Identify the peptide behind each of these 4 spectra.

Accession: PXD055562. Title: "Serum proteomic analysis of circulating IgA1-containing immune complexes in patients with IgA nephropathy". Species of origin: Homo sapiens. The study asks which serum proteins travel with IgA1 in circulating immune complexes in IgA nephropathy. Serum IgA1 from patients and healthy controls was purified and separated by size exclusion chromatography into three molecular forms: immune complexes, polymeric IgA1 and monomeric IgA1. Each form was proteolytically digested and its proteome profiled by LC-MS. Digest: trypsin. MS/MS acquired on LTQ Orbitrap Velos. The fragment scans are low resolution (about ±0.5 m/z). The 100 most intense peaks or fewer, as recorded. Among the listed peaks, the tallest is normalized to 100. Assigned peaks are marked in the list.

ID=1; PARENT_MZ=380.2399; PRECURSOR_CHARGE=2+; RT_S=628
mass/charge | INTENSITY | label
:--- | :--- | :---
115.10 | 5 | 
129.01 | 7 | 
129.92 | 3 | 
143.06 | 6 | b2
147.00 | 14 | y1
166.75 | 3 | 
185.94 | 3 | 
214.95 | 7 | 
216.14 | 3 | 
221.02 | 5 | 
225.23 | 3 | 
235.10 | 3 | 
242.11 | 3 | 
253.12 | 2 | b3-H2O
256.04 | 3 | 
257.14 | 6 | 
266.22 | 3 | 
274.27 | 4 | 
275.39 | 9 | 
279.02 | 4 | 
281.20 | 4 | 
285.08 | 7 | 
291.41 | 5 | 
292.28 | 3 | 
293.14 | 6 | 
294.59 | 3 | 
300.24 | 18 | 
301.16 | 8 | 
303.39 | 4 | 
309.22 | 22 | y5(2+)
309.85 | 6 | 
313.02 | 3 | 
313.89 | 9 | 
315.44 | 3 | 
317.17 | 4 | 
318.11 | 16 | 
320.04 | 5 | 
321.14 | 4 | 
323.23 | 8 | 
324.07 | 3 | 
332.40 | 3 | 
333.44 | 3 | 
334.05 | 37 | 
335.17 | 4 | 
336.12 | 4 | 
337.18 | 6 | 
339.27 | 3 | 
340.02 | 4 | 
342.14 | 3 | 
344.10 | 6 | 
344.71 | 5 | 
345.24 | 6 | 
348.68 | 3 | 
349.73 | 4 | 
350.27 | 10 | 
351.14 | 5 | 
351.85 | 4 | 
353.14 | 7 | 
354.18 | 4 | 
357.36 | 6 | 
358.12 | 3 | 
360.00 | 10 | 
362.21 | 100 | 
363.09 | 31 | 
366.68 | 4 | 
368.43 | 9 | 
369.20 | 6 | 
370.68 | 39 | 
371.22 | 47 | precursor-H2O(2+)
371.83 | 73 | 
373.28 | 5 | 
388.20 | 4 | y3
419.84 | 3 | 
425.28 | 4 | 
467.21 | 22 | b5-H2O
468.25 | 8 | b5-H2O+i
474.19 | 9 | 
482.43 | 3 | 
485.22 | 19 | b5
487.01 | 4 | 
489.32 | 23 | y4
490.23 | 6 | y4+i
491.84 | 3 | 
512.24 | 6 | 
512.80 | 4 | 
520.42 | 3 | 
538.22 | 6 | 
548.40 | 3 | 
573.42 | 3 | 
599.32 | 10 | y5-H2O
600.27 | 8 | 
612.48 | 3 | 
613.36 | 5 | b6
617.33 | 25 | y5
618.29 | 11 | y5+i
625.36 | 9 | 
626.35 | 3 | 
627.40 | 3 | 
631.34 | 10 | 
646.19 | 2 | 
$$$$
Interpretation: AAQTIKK, 99%
Precursor error: +0.3 ppm
Backbone bonds with an ion: 5 of 6
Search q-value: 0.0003
Measured neutral mass: 758.465 Da

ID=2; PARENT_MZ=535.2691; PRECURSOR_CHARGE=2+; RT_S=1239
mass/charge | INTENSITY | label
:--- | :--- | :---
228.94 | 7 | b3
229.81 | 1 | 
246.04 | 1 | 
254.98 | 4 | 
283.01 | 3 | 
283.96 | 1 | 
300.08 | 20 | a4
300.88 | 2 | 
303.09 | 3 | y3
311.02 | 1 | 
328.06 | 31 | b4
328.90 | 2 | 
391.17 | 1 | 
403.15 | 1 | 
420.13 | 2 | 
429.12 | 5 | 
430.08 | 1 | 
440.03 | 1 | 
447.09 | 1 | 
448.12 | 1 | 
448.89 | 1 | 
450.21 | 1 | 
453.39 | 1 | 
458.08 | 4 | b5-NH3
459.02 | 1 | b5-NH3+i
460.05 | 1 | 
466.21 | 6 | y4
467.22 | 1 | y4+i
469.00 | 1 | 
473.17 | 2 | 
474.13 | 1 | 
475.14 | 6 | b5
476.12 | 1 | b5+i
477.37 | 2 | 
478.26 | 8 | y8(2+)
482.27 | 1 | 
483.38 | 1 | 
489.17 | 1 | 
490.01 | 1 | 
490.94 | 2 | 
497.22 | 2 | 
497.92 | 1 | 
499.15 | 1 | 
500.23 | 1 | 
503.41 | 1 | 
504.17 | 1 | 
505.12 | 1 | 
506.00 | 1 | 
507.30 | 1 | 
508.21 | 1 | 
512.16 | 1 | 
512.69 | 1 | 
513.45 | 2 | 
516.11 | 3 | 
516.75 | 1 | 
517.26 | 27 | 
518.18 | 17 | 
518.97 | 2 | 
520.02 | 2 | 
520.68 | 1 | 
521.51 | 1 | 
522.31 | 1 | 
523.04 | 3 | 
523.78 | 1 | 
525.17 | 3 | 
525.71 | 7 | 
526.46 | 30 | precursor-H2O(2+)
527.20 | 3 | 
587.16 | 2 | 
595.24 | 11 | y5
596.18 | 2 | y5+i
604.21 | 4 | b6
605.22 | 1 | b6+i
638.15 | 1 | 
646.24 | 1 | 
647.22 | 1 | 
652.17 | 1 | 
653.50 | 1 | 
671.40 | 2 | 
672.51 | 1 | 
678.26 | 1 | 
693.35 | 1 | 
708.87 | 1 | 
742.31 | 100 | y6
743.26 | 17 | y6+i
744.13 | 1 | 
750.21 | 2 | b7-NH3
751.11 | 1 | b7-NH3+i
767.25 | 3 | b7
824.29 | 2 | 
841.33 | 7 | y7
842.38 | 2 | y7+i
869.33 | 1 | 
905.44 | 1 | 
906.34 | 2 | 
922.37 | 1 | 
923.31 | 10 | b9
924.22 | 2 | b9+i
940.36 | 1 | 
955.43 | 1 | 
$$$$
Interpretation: GGNVFEYGVK, 99%
Precursor error: -0.3 ppm
Backbone bonds with an ion: 7 of 9
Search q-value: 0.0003
Measured neutral mass: 1068.524 Da

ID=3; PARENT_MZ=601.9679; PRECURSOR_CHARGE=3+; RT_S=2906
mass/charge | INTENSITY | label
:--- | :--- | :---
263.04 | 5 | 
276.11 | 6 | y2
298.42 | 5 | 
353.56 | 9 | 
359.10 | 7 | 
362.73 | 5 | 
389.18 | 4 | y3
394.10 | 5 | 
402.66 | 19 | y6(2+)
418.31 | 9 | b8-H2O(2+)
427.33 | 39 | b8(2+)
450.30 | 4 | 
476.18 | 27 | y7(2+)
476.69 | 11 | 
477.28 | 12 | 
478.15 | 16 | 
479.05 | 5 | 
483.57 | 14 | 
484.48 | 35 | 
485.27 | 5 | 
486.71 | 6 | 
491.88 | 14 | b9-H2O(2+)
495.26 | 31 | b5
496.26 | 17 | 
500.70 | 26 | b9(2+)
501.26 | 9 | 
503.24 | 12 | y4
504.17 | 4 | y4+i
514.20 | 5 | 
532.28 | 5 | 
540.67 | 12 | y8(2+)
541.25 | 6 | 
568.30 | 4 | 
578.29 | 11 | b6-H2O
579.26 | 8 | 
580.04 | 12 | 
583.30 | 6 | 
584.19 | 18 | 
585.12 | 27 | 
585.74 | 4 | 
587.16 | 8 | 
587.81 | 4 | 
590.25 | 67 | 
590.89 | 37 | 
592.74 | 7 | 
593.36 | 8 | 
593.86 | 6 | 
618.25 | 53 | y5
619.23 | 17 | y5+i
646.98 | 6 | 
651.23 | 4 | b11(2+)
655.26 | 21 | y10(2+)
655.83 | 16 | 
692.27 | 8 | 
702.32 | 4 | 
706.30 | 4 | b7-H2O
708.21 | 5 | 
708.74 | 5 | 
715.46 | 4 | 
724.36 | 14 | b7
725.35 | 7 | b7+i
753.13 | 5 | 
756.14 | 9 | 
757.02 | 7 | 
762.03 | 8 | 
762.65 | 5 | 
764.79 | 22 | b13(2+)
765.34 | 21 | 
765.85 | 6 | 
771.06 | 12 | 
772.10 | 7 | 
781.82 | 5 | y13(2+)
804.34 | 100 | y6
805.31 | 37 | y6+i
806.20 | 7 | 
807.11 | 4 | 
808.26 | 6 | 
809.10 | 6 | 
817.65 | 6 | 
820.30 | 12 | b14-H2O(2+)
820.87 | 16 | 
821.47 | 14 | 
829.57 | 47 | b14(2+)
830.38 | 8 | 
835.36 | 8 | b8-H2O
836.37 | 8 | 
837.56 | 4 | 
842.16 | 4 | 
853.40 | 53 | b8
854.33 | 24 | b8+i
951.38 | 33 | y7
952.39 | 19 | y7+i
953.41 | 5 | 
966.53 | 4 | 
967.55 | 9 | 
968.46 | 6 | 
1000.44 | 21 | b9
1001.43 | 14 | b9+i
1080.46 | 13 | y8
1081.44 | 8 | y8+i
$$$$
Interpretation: QLGPVTQEFWDNLEK, 99%
Precursor error: -1.1 ppm
Backbone bonds with an ion: 10 of 14
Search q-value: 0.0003
Measured neutral mass: 1802.882 Da

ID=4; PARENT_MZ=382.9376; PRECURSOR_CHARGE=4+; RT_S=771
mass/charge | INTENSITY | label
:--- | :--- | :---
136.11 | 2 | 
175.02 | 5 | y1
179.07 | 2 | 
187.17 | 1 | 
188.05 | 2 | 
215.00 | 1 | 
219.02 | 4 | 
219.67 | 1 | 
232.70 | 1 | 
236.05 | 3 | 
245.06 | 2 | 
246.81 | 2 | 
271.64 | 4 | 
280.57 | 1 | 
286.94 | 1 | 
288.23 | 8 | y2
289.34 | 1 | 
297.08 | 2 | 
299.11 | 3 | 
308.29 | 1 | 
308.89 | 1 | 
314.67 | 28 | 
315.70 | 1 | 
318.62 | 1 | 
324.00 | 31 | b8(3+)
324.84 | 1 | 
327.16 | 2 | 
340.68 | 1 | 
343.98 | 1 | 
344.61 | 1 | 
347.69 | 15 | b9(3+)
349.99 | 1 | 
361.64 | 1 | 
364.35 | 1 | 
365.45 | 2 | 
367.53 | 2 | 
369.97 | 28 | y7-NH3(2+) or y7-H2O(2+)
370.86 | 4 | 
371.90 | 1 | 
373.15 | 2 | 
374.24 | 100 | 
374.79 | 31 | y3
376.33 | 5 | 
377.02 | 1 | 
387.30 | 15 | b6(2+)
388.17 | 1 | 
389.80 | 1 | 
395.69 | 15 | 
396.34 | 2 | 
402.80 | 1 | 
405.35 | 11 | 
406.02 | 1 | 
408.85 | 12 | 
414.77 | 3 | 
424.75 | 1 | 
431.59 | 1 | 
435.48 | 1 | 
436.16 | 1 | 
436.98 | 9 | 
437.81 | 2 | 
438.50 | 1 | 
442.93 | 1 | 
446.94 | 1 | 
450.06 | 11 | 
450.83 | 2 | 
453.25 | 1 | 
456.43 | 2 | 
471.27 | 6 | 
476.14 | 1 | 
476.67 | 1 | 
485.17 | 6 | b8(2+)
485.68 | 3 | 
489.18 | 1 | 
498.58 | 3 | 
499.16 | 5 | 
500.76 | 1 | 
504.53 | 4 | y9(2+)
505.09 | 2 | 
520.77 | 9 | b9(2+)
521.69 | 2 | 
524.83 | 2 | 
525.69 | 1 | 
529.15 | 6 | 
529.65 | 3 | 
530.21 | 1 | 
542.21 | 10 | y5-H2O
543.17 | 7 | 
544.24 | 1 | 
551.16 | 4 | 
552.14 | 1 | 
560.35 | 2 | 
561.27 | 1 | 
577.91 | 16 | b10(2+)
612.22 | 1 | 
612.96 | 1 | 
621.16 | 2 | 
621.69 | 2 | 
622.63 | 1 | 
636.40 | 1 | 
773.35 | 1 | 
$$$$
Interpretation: YYHGDHPVANSLR, 99%
Precursor error: -0.4 ppm
Backbone bonds with an ion: 7 of 12
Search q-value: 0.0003
Measured neutral mass: 1527.721 Da